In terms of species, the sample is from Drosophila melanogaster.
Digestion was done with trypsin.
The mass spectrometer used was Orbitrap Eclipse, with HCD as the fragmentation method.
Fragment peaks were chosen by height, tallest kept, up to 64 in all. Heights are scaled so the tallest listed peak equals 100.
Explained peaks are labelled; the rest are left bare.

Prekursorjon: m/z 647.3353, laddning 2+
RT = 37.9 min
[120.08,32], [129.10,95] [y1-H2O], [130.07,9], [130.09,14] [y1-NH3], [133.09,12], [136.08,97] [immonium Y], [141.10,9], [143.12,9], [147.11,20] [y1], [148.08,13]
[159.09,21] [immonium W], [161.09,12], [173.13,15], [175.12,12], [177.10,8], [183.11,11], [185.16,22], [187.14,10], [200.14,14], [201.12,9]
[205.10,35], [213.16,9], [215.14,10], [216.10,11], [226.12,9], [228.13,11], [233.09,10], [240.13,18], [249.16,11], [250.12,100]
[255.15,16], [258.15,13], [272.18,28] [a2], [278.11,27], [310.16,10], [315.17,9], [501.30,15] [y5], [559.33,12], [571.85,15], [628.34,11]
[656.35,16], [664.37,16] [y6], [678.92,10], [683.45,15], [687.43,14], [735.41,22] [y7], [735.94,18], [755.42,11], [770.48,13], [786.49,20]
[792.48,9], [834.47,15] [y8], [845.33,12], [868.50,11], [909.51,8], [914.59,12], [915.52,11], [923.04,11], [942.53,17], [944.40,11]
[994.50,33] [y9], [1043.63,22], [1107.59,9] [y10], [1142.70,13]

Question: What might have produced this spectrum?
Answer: WLC[Carbamidomethyl]VAYGPSIK
Probability: 0.99